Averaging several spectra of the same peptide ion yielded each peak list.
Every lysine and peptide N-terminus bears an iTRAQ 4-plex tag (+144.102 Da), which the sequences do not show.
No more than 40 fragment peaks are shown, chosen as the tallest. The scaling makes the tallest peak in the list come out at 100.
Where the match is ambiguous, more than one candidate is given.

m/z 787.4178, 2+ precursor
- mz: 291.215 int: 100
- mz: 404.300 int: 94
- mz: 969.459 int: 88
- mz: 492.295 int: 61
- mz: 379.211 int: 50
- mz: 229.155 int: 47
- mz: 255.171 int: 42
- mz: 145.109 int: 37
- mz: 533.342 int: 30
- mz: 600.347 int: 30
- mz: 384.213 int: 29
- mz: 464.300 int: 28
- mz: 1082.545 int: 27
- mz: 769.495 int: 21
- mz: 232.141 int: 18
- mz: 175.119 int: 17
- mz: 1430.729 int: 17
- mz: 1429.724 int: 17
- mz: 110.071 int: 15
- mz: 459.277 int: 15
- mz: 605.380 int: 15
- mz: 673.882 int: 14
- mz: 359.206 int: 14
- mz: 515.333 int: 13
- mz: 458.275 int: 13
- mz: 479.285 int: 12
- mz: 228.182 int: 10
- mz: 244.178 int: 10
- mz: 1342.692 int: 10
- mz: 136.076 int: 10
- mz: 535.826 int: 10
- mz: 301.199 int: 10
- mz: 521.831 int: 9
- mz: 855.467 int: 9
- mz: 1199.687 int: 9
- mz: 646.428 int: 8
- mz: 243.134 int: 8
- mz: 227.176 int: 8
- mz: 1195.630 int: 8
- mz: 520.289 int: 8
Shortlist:
#1 SFILPYYHSFR (confident)
Molecular formula: C75[13C]3H108N17[15N]O17; Calculated mass: 1572.8211 Da; Bonds covered: 5 of 10; Order not fixed by the main ion series: P5-F10
Assignments: 110.071 (imm(H)) | 136.076 (imm(Y)) | 145.109 (cleaved tag) | 175.119 (y1) | 232.141 (b1) | 379.211 (b2) | 464.300 (a3) | 492.295 (b3) | 605.380 (b4) | 969.459 (y7) | 1082.545 (y8) | 1195.630 (y9) | 1342.692 (y10)

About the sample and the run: The sample derives from Plasmodium falciparum. Fragmentation type: HCD.